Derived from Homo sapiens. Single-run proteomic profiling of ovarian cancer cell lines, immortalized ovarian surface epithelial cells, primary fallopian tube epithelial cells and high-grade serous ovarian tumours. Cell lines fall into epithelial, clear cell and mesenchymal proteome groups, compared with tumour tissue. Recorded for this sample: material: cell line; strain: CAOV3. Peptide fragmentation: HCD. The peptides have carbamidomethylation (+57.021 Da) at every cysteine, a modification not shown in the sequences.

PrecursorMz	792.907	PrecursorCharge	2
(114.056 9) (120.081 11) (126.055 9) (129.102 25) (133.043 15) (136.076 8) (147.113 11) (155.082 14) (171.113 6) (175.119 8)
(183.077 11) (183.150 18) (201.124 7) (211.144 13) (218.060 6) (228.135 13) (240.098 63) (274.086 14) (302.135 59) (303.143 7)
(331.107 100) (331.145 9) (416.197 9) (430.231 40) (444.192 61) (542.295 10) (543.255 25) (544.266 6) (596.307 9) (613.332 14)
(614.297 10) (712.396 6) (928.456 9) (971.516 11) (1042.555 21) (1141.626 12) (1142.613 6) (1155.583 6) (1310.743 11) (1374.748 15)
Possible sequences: {"[Acetyl]-ACGLVASNLNLKPGE": "very strong, 99%"}
Mods: acetylation on the N-terminus
Elemental formula: C67H113N19O23S
Calculated monoisotopic mass: 1583.7977 Da
Bonds covered: 9 of 14
Protein: Galectin-1 (LGALS1, P09382)
Location: 2-16
Protein's organism: Homo sapiens
Precursor neutral mass: 1583.799 Da
Peak annotations:
302.135  y(3)
430.231  y(4)
971.516  y(9)
1042.555  y(10)
1141.626  y(11)
114.056  b(1)
274.086  b(2)
331.107  b(3)
444.192  b(4)
543.255  b(5)
614.297  b(6)
928.456  b(9)
1155.583  b(11)
416.197  a(4)
155.082  internal PG
171.113  internal GL
218.060  internal CG
228.135  internal NL
331.145  internal CGL
133.043  Imm-C(cam)